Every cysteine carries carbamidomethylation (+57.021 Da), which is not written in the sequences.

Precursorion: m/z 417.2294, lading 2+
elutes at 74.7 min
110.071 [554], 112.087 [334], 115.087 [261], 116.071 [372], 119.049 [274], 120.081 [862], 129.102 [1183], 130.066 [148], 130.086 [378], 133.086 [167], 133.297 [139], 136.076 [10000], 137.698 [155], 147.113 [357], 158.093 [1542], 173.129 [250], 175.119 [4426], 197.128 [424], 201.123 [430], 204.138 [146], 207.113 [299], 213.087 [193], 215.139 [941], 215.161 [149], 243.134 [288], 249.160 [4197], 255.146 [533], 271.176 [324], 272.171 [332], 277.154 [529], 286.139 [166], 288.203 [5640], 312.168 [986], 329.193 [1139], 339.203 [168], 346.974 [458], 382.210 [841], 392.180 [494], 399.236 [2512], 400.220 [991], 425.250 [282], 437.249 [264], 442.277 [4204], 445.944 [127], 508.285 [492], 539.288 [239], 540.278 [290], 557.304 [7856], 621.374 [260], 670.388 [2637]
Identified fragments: 175.12 y1+ | 272.17 y2+ | 329.19 y3+ | 442.28 y4+ | 557.30 y5+ | 670.39 y6+ | 277.15 b2+ | 392.18 b3+ | 158.09 y1-NH3+ | 255.15 y2-NH3+ | 312.17 y3-NH3+ | 425.25 y4-NH3+ | 539.29 y5-H2O+ | 540.28 y5-NH3+ | 249.16 a2+ | 286.14 internal DIG | 112.09 imm. R-NH3 | 136.08 imm. Y
Possible sequences:
  YLDIGPR, probability 0.99
Chemical formula: C38H60N10O11 | Theoretical neutral mass: 832.4443 Da | Error: -0.1 ppm | Intensity explained: 67% | Protein: MIOREX complex component 10 (MRX10, Q05648) | Protein's organism: Saccharomyces cerevisiae

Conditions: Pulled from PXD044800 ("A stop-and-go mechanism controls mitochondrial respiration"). Source organism: Saccharomyces cerevisiae. The sample: material: mitochondria. Enzymatic digestion was performed using trypsin. What were the spectra measured on? Orbitrap Exploris 480.